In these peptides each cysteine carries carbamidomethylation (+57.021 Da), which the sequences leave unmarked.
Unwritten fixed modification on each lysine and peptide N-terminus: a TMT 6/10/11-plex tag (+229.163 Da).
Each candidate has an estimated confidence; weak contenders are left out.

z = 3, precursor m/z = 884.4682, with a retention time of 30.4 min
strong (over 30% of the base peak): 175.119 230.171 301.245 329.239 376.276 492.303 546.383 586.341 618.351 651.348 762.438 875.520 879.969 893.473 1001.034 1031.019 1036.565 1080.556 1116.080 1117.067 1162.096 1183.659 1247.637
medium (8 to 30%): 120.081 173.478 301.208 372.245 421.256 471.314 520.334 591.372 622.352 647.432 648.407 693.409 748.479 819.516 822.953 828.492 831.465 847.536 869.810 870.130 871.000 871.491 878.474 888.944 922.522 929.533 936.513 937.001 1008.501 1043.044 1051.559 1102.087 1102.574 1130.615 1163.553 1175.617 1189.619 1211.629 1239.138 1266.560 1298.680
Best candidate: VYVGNLPSGIREEDLETEFVR - 99%
Mods: only the fixed ones | Precursor mass error: +0.8 ppm | Backbone bonds with an ion: 14 of 20 | Taxon: Chlamydomonas reinhardtii | Measured neutral mass: 2650.383 Da
Fragment ions: 120.081 is Imm-F; 175.119 is y1; 230.171 is cleaved tag; 301.245 is a1; 329.239 is b1; 421.256 is y3; 492.303 is b2; 591.372 is b3; 651.348 is y5; 693.409 is b11^2; 762.438 is b5; 875.520 is b6; 878.474 is precursor-H2O^3; 879.969 is b14^2; 888.944 is y15^2; 893.473 is y7; 936.513 is b15^2; 1001.034 is b16^2; 1008.501 is y8; 1031.019 is y18^2; 1043.044 is b17-NH3^2; 1051.559 is b17^2; 1080.556 is y19^2; 1116.080 is b18^2; 1162.096 is y20^2; 1189.619 is b19^2; 1239.138 is b20^2

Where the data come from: Sample from Chlamydomonas reinhardtii. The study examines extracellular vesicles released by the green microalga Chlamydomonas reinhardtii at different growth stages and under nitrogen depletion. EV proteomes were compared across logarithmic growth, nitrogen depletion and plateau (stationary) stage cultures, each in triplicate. Experimental condition: material: extracellular vesicles from culture medium. Protease: trypsin. The spectra come from Orbitrap Fusion, and fragmentation was by HCD.